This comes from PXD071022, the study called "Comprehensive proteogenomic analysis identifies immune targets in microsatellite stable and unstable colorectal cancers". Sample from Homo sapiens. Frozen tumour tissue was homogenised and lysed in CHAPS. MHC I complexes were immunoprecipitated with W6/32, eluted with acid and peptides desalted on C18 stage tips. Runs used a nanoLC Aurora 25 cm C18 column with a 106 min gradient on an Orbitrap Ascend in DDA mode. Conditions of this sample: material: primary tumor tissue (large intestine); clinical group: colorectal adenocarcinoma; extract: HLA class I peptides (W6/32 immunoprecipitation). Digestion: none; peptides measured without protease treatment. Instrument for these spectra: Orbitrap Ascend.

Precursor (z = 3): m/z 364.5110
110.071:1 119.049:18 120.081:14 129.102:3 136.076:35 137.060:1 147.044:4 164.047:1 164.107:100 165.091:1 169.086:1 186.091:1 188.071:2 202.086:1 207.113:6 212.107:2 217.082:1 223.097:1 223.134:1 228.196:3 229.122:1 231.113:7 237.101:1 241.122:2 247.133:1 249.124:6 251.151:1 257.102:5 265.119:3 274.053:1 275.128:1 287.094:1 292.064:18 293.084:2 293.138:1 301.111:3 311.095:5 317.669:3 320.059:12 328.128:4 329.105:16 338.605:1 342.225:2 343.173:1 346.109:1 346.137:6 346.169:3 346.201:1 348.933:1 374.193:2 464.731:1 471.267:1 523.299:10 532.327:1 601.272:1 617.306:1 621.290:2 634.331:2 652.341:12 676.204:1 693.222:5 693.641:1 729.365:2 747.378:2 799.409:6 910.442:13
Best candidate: YEFEGRKY
Posterior probability: 99%
Chemical formula: C51H70N12O15 | Calculated monoisotopic mass: 1090.5084 Da | Share of listed intensity explained: 28% | Bonds covered: 5 of 7 | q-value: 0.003 | Order taken from the database: G5-K7
Fragment assignments: y4 523.299; y5 +E 652.341; y6 +F 799.409; y7^2+ +E 464.731; b7 910.442; y5-H2O 634.331; y5-H2O^2+ 317.669; a2 265.119; internal GRK 342.225; internal EGR 343.173; internal EGRK 471.267; F immonium 120.081; Y immonium 136.076